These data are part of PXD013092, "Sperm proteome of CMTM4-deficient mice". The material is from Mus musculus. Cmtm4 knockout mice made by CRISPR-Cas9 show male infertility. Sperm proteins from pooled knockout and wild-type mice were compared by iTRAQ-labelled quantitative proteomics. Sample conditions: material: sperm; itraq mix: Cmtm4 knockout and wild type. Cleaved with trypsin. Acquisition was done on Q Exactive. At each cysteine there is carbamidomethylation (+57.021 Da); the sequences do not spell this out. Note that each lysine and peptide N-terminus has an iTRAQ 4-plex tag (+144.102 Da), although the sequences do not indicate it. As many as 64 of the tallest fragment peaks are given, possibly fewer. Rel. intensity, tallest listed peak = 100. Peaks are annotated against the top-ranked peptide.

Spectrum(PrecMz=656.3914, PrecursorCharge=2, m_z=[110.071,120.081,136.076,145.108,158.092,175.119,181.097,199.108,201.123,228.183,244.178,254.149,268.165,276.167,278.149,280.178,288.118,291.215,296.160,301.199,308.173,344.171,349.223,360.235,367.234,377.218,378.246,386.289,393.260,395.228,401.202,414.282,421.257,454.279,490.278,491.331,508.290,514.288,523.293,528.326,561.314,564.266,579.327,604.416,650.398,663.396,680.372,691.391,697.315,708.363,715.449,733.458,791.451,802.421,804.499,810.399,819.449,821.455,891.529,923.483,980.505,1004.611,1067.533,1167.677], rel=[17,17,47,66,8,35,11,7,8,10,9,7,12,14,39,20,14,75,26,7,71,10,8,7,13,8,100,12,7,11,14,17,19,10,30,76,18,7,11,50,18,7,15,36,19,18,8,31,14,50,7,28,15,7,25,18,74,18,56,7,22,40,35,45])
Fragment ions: 136.076 immonium Y | 145.108 whole tag | 201.123 int(LS) | 280.178 a1+ | 288.118 int(SAE) | 291.215 y1+ | 308.173 b1+ | 360.235 y2-H2O+ | 367.234 y5++ | 378.246 y2+ | 393.260 a2+ | 401.202 int(LSAE) | 421.257 b2+ | 490.278 b3-H2O+ | 491.331 y3+ | 508.290 b3+ | 561.314 b4-H2O+ | 579.327 b4+ | 604.416 y4+ | 680.372 a5+ | 708.363 b5+ | 715.449 y5-H2O+ | 733.458 y5+ | 804.499 y6+ | 821.455 b6+ | 891.529 y7+ | 1004.611 y8+
Proposed sequence: YLSAEILSK (prob. 0.99)
Modified residues: only the fixed ones
Elemental formula: C55[13C]6H102N12[15N]2O17
Precursor mass error: -0.5 ppm
Cleavages seen: 8 of 8
From protein: Regulator of G-protein signaling 22 (Rgs22, G3UYX5)
Position in protein: 463-471
Taxon: Mus musculus
Precursor neutral mass: 1310.768 Da
Stretches of unproven order: none